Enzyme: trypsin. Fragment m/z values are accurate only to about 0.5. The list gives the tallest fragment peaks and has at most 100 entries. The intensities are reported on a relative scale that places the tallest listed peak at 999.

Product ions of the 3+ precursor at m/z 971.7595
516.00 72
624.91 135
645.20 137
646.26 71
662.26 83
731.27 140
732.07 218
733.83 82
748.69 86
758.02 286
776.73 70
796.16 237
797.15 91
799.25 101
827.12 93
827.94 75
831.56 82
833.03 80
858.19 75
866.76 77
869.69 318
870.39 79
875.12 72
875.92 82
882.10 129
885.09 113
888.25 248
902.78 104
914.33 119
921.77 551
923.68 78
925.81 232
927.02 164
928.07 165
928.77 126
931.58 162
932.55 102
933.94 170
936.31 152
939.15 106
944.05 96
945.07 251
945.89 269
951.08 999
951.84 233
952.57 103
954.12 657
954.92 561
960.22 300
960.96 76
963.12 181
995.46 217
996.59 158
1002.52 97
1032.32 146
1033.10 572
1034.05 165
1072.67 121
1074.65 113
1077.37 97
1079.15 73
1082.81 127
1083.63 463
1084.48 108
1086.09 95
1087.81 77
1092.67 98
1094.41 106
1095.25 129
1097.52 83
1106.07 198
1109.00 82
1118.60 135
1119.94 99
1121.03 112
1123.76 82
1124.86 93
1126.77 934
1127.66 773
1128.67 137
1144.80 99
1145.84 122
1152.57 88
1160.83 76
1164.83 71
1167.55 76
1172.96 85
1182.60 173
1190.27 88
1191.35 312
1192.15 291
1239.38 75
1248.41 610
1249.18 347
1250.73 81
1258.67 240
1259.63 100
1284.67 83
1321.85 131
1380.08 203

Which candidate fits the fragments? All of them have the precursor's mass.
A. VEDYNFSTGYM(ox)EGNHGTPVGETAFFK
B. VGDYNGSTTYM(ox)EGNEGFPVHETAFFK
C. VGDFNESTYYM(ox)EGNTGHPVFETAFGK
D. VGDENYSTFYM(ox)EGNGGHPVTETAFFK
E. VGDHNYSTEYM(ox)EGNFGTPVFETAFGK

Choice C, VGDFNESTYYM(ox)EGNTGHPVFETAFGK. Match counts for b and y ions: 9 for A, 4 for B, 15 for C, 10 for D and 4 for E.

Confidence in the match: 0.99
Matched peaks: 662.26 = b6+ | 731.27 = b7-H2O+ or y14++ | 796.16 = y15++ | 799.25 = y7+ | 869.69 = y16++ | 951.08 = y17++ | 960.22 = b17++ | 995.46 = y9+ or b9-H2O+ | 1126.77 = y20++ | 1191.35 = y21++ | 1248.41 = y22++ | 1321.85 = y23++